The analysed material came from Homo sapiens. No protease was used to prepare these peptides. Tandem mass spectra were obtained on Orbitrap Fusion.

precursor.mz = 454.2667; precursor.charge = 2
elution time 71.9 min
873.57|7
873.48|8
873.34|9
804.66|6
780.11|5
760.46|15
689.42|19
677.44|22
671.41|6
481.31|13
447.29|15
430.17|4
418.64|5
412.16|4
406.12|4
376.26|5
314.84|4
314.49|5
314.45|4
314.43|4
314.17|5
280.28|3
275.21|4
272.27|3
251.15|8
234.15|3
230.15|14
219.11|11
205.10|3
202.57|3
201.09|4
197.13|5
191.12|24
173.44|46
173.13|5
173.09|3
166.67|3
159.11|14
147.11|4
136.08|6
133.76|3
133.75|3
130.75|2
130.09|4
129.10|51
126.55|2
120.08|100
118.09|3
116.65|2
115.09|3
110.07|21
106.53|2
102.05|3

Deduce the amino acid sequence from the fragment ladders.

Precursor record: m/z 454.2667 | charge 2+ | neutral mass 906.519 Da.

y ladder, read from the C-terminal end, beginning with water plus a proton (19.018):
y1 147.11: +128.09 = K
y2 275.21: +128.10 = K
y3 376.26: +101.05 = T
y4 447.29: +71.03 = A
y6 689.42: +242.13 = perhaps E + L/I, or K + N (order unknown)
y7 760.46: +71.04 = A
Between the last y ion and the whole peptide (MH+): 147.07 = F

That gives FA<242.13>ATKK; these steps do not settle the rest.

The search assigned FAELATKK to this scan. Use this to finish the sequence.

- EL: calculated 242.127, observed 242.13
The whole peptide comes to 906.517 Da, against 906.519 measured.

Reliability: very high
Fragment ions: y_1 147.11, y_2 275.21, y_3 376.26, y_4 447.29, y_6 689.42, y_7 760.46, b_2 219.11, y_1-H2O 129.10, y_1-NH3 130.09, y_6-H2O 671.41, a_2 191.12, int AEL 314.17, Imm-E 102.05, Imm-F 120.08